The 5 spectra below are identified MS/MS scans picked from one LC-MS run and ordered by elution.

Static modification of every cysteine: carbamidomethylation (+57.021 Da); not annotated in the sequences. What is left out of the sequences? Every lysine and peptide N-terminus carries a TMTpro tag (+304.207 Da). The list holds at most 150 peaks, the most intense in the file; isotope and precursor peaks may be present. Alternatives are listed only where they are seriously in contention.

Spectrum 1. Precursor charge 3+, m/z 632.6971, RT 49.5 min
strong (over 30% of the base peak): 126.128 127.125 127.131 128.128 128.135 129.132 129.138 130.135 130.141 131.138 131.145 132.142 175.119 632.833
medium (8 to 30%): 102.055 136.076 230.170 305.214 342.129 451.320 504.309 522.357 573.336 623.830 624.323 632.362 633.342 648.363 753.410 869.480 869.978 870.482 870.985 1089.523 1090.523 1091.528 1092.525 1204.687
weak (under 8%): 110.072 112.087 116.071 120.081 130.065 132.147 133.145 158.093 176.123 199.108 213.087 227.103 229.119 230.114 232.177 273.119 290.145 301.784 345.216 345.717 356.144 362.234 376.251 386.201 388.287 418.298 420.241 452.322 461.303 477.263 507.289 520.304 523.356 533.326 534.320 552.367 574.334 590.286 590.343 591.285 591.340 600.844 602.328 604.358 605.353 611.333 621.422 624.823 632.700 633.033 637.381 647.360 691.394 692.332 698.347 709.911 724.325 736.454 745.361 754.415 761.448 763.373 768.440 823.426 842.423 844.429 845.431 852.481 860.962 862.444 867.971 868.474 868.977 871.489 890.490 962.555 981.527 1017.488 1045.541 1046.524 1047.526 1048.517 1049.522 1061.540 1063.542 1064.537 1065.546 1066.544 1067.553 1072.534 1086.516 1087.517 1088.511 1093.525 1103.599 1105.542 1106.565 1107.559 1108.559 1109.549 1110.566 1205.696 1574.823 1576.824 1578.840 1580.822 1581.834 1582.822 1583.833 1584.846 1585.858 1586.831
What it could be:
1. GDLTPEELKER selected as M+1, probability 0.99
Peak assignments: 102.055 (imm E), 112.087 (imm R-NH3), 126.128 (reporter ion), 127.125 (reporter ion), 127.131 (reporter ion), 128.128 (reporter ion), 128.135 (reporter ion), 129.132 (reporter ion), 129.138 (reporter ion), 130.135 (reporter ion), 130.141 (reporter ion), 131.138 (reporter ion), 131.145 (reporter ion), 132.142 (reporter ion), 132.147 (reporter ion), 133.145 (reporter ion), 158.093 (y1-NH3+), 175.119 (y1+), 176.123 (y1+ M+1), 305.214 (intact tag), 362.234 (b1+), 477.263 (b2+), 590.343 (b3+), 632.362 (parent+++), 632.700 (parent+++ M+1), 633.033 (parent+++ M+2), 691.394 (b4+), 709.911 (y9++), 736.454 (y3+), 852.481 (b10-NH3++), 1046.524 (b7+), 1047.526 (b7+ M+1), 1204.687 (y7+), 1205.696 (y7+ M+1)

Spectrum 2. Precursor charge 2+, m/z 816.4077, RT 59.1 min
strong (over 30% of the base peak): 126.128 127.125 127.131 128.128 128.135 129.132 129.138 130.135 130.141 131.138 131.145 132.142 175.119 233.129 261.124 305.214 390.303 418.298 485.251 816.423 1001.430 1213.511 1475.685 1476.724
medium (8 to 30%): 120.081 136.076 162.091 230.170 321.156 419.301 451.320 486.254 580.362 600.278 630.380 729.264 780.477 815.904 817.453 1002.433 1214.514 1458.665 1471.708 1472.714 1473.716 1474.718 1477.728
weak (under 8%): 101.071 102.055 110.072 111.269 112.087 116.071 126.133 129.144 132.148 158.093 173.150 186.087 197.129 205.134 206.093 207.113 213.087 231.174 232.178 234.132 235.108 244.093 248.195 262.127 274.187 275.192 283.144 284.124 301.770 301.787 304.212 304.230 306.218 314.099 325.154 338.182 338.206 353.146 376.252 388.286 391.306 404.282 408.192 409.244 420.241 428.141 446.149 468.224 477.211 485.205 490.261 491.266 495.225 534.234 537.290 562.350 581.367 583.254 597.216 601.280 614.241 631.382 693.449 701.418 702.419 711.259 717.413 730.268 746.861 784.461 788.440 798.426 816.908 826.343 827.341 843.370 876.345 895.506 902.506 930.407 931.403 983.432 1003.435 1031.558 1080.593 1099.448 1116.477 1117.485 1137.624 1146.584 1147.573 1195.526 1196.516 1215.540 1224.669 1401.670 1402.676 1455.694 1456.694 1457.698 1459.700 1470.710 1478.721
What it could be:
1. LPDASNEDFYR selected as M+1, probability 0.99
Peak assignments: 102.055 (imm E), 112.087 (imm R-NH3), 120.081 (imm F), 126.128 (reporter ion), 126.133 (reporter ion), 127.125 (reporter ion), 127.131 (reporter ion), 128.128 (reporter ion), 128.135 (reporter ion), 129.132 (reporter ion), 129.138 (reporter ion), 129.144 (reporter ion), 130.135 (reporter ion), 130.141 (reporter ion), 131.138 (reporter ion), 131.145 (reporter ion), 132.142 (reporter ion), 132.148 (reporter ion), 136.076 (imm Y), 158.093 (y1-NH3+), 175.119 (y1+), 213.087 (internal PD), 244.093 (internal NE), 284.124 (internal PDA), 305.214 (intact tag), 306.218 (intact tag M+1), 321.156 (y2-NH3+), 338.182 (y2+), 390.303 (a1+), 391.306 (a1+ M+1), 418.298 (b1+), 419.301 (b1+ M+1), 446.149 (internal SNED), 468.224 (y3-NH3+), 485.251 (y3+), 486.254 (y3+ M+1), 583.254 (y4-NH3+), 600.278 (y4+), 601.280 (y4+ M+1), 614.241 (internal PDASNE), 630.380 (b3+), 631.382 (b3+ M+1), 701.418 (b4+), 702.419 (b4+ M+1), 788.440 (b5+), 815.904 (parent++), 826.343 (y6-NH3+), 827.341 (y6-NH3+ M+1), 843.370 (y6+), 930.407 (y7+), 931.403 (y7+ M+1), 983.432 (y8-H2O+), 1001.430 (y8+), 1002.433 (y8+ M+1), 1003.435 (y8+ M+2), 1213.511 (y10+), 1214.514 (y10+ M+1), 1456.694 (b10+), 1457.698 (b10+ M+1)

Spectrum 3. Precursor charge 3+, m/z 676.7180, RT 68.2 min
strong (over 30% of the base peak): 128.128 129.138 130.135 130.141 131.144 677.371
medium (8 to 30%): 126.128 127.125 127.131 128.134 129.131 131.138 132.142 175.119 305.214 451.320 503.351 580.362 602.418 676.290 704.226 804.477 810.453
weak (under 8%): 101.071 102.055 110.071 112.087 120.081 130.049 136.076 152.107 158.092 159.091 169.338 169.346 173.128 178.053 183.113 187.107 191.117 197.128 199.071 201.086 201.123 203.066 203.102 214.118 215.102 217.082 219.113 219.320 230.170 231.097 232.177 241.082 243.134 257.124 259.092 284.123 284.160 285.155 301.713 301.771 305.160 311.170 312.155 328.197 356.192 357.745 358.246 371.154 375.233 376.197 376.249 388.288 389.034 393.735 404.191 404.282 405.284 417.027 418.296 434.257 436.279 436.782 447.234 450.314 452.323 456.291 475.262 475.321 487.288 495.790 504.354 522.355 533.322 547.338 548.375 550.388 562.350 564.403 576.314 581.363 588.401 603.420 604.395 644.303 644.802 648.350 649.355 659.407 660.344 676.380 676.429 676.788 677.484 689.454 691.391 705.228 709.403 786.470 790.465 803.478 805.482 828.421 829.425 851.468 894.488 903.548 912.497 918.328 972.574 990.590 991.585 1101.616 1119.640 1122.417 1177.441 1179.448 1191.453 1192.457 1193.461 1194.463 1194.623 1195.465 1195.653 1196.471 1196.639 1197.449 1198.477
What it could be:
1. VVVSDVSEVTEEK, probability 0.99
Peak assignments: 102.055 (imm E), 126.128 (reporter ion), 127.125 (reporter ion), 127.131 (reporter ion), 128.128 (reporter ion), 128.134 (reporter ion), 129.131 (reporter ion), 129.138 (reporter ion), 130.135 (reporter ion), 130.141 (reporter ion), 131.138 (reporter ion), 131.144 (reporter ion), 132.142 (reporter ion), 305.214 (intact tag), 404.282 (b1+), 405.284 (b1+ M+1), 451.320 (y1+), 452.323 (y1+ M+1), 503.351 (b2+), 504.354 (b2+ M+1), 562.350 (y2-H2O+), 580.362 (y2+), 581.363 (y2+ M+1), 602.418 (b3+), 603.420 (b3+ M+1), 689.454 (b4+), 691.391 (y3-H2O+), 709.403 (y3+), 786.470 (b5-H2O+), 804.477 (b5+), 805.482 (b5+ M+1), 810.453 (y4+), 903.548 (b6+), 972.574 (b7-H2O+), 1101.616 (b8-H2O+)

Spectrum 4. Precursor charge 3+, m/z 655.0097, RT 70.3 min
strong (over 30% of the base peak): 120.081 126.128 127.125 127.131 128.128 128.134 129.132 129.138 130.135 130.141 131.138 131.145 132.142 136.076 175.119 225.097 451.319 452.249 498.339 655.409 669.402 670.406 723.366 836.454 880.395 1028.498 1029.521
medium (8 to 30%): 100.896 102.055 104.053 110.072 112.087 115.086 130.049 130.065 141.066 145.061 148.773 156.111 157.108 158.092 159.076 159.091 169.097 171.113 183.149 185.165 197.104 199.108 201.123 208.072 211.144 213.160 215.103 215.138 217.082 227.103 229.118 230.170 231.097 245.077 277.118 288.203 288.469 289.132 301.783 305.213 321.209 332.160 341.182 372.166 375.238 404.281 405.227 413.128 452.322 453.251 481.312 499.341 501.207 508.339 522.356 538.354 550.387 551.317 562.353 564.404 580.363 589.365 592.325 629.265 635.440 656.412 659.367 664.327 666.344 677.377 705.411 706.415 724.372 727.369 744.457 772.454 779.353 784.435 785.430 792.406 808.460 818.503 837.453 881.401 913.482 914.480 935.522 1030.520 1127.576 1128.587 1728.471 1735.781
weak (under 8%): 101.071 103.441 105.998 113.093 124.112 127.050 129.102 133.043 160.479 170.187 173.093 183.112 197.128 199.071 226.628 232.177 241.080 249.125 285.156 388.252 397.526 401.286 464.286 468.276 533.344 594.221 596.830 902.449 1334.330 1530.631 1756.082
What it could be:
1. M[Oxidation]VN[Deamidated]GLVDEDGNPLLR, probability 0.99
Peak assignments: 102.055 (imm E), 104.053 (imm M), 112.087 (imm R-NH3), 126.128 (reporter ion), 127.125 (reporter ion), 127.131 (reporter ion), 128.128 (reporter ion), 128.134 (reporter ion), 129.132 (reporter ion), 129.138 (reporter ion), 130.135 (reporter ion), 130.141 (reporter ion), 131.138 (reporter ion), 131.145 (reporter ion), 132.142 (reporter ion), 157.108 (y1-H2O+), 158.092 (y1-NH3+), 175.119 (y1+), 288.203 (y2+), 305.213 (intact tag), 401.286 (y3+), 452.249 (b1+), 453.251 (b1+ M+1), 481.312 (y4-NH3+), 498.339 (y4+), 499.341 (y4+ M+1), 551.317 (b2+), 659.367 (b4-CH4SO+), 666.344 (b3+), 669.402 (y6+), 670.406 (y6+ M+1), 723.366 (b4+), 724.372 (b4+ M+1), 772.454 (b5-CH4SO+), 784.435 (y7+), 808.460 (a5+), 836.454 (b5+), 837.453 (b5+ M+1), 935.522 (b6+), 1028.498 (y9+), 1127.576 (y10+), 1128.587 (y10+ M+1)

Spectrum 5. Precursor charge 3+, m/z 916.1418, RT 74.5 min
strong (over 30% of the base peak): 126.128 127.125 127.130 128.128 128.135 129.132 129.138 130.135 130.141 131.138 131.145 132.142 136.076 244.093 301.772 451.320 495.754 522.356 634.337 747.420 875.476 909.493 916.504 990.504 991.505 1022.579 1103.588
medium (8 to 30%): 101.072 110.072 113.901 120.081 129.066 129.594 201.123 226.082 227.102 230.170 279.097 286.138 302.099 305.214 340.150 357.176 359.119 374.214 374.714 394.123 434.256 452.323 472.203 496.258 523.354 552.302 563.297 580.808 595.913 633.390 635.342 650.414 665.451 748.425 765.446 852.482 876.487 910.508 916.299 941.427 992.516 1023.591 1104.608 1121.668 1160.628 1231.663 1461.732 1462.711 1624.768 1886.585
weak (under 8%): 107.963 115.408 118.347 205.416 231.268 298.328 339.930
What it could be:
1. EEALQDLGADDYVIGSDQAK selected as M+1, probability 0.99
Protein: Cinnamyl alcohol dehydrogenase 5 (CAD5, O49482)
Peak assignments: 101.072 (imm Q), 126.128 (reporter ion), 127.125 (reporter ion), 127.130 (reporter ion), 128.128 (reporter ion), 128.135 (reporter ion), 129.066 (internal GA), 129.132 (reporter ion), 129.138 (reporter ion), 130.135 (reporter ion), 130.141 (reporter ion), 131.138 (reporter ion), 131.145 (reporter ion), 132.142 (reporter ion), 136.076 (imm Y), 244.093 (internal QD), 279.097 (internal DY), 286.138 (internal DLG), 302.099 (internal ADD), 305.214 (intact tag), 357.176 (internal LQD), 359.119 (internal GADD), 374.214 (y4-H2O++), 374.714 (y4-H2O++ M+1), 394.123 (internal DDY), 434.256 (b1+), 451.320 (y1+), 452.323 (y1+ M+1), 522.356 (y2+), 523.354 (y2+ M+1), 563.297 (b2+), 633.390 (y3-NH3+), 634.337 (b3+), 635.342 (b3+ M+1), 650.414 (y3+), 747.420 (b4+), 748.425 (b4+ M+1), 765.446 (y4+), 852.482 (y5+), 875.476 (b5+), 876.487 (b5+ M+1), 909.493 (y6+), 990.504 (b6+), 991.505 (b6+ M+1), 992.516 (b6+ M+2), 1022.579 (y7+), 1023.591 (y7+ M+1), 1103.588 (b7+), 1104.608 (y8-NH3+), 1231.663 (b9+), 1624.768 (b12+)

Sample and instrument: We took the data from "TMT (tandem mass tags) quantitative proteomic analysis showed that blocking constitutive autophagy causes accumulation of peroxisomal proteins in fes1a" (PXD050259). Organism(s): Arabidopsis thaliana. Nine-day-old seedlings were lysed in SDT buffer, digested with trypsin by FASP, and 100 µg peptides per sample were TMT-labelled. The pooled peptides were fractionated and analysed by LC-MS/MS on a Q Exactive HF. Conditions of this sample: material: seedlings; medium: MS solid medium. The proteins underwent trypsin digestion. Instrument = Q Exactive HF; fragmentation = HCD.